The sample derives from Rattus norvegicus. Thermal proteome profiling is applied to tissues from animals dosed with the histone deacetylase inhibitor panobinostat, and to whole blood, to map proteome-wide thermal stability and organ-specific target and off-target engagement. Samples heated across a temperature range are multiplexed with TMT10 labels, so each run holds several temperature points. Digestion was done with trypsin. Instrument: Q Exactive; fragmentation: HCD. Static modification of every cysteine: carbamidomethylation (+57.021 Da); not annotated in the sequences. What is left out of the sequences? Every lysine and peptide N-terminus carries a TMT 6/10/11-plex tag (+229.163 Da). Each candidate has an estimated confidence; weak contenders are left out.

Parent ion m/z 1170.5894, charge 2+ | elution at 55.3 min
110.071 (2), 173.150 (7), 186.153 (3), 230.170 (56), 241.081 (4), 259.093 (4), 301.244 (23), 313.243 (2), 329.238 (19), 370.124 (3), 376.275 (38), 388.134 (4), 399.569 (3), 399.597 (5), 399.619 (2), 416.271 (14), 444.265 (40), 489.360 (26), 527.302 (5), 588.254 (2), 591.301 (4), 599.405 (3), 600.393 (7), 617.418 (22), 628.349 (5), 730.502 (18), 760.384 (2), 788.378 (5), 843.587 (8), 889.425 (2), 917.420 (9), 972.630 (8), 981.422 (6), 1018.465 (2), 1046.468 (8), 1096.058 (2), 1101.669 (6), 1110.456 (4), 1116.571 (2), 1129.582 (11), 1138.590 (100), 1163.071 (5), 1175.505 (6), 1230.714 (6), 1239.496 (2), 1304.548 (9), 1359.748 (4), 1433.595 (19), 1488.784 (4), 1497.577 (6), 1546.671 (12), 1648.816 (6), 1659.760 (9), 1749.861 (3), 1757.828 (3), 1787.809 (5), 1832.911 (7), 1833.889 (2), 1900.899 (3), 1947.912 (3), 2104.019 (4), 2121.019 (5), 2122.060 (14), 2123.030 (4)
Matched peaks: 376.275 = y1 +K | 489.360 = y2 +L | 617.418 = y3 +Q | 730.502 = y4 +L | 843.587 = y5 +L | 972.630 = y6 +E | 1101.669 = y7 +E | 1230.714 = y8 +E | 1359.748 = y9 +E | 1648.816 = y11 +CE | 329.238 = b1 +V | 444.265 = b2 +D | 591.301 = b3 +M[+15.9949] | 981.422 = b6 +TCE | 1110.456 = b7 +E | 1239.496 = b8 +E | 599.405 = y3-H2O | 600.393 = y3-NH3 | 1832.911 = y13-CH4SO | 527.302 = b3-CH4SO | 628.349 = b4-CH4SO | 788.378 = b5-CH4SO | 917.420 = b6-CH4SO | 1046.468 = b7-CH4SO | 1175.505 = b8-CH4SO | 1304.548 = b9-CH4SO | 1433.595 = b10-CH4SO | 1546.671 = b11-CH4SO | 1659.760 = b12-CH4SO | 1787.809 = b13-CH4SO | 1900.899 = b14-CH4SO | 301.244 = a1 | 416.271 = a2 | 1138.590 = precursor-CH4SO^2 | 241.081 = int. EE-H2O | 259.093 = int. EE | 370.124 = int. EEE-H2O | 388.134 = int. EEE | 230.170 = intact tag
Ranking:
* VDM[+15.9949]TCEEEEELLQLK (0.99)
Molecular formula: C93[13C]8H168N20[15N]2O36S2
Theoretical neutral mass: 2339.1642 Da
Precursor error: +0.0 ppm
Share of listed intensity explained: 85%
Cleavages seen: 13 of 14
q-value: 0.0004
Taxon: Rattus norvegicus